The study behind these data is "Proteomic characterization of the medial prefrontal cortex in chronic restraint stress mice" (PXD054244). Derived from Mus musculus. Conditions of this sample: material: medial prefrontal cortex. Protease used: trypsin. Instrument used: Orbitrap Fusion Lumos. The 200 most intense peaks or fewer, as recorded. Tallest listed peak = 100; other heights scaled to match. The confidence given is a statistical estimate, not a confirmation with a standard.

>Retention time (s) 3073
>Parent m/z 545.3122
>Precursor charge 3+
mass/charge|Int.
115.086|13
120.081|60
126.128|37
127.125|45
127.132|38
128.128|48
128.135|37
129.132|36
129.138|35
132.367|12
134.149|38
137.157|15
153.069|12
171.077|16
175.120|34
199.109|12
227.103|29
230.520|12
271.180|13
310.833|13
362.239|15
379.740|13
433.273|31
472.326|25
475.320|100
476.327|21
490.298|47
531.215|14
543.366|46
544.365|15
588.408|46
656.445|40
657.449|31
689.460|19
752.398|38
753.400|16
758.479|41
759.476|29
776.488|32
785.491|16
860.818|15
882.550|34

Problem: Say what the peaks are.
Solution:
175.12: y1
472.33: y4
543.37: y5
656.45: y6
785.49: y7
882.55: y8
433.27: b1
490.30: b2
752.40: b4
271.18: y2-NH3
199.11: int PE-CO
227.10: int PE
120.08: imm. F
126.13: reporter
127.13: reporter
127.13: reporter
128.13: reporter
128.14: reporter
129.13: reporter
129.14: reporter
134.15: reporter
544.37: y5 isotope
657.45: y6 isotope
753.40: b4 isotope

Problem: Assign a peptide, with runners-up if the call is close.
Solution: [+304.2071]-QGFDPEIAALIR
Reliability: good, 90%

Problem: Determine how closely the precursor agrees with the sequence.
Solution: Referenced to the computed m/z of 545.3126, the error is -0.7 ppm.

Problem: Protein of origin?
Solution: Transmembrane protein 178B (Tmem178b, A0A5F8MQ13), residues 115 to 126.

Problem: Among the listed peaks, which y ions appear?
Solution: y1, y4, y5, y6, y7 and y8.